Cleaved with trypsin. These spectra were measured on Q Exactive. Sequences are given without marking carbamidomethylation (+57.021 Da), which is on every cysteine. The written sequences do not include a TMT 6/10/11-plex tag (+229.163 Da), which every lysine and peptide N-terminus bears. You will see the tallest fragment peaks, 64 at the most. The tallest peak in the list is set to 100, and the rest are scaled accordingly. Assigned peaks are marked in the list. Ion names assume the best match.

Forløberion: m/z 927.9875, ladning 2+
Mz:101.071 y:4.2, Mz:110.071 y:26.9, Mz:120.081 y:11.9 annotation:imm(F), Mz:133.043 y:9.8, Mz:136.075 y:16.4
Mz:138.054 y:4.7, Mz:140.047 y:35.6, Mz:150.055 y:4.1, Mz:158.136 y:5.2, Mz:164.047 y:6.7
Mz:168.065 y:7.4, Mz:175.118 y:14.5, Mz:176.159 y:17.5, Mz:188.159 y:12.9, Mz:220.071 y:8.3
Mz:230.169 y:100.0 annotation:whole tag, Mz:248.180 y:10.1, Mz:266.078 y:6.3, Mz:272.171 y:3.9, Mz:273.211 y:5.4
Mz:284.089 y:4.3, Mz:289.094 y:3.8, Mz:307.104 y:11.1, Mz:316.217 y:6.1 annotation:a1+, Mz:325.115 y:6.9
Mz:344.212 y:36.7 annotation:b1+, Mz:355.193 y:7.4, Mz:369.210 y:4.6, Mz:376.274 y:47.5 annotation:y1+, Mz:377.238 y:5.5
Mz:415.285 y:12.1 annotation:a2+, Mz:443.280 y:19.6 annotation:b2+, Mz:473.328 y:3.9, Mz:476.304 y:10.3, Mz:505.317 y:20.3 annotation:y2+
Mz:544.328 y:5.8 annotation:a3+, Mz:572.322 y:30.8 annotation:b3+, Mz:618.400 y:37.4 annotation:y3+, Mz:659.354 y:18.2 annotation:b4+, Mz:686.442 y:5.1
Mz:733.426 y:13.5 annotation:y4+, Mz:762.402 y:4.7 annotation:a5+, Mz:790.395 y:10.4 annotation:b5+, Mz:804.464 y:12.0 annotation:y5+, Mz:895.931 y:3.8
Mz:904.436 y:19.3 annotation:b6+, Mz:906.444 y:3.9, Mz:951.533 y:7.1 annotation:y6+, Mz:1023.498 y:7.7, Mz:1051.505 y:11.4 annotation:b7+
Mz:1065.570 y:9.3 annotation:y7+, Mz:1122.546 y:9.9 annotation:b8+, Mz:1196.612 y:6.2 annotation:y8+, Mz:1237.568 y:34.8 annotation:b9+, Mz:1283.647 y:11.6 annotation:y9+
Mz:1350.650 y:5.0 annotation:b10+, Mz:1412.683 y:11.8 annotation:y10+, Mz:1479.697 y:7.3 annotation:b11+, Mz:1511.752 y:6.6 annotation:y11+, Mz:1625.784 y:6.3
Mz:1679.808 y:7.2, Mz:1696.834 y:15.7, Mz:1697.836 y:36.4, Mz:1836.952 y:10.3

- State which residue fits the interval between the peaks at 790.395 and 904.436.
  The gap equals 114.041 and corresponds to asparagine (N), which has a residue mass of 114.043.

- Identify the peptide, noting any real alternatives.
  1. NVESMNFADIEK	99%

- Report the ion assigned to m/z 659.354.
  It is b4+ at m/z 659.354: the first 4 residues (NVES), charge 1+.

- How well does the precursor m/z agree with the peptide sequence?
  The m/z should be 927.9872 in theory, so the error is +0.3 ppm.

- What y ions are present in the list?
  y1, y2, y3, y4, y5, y6, y7, y8, y9, y10 and y11.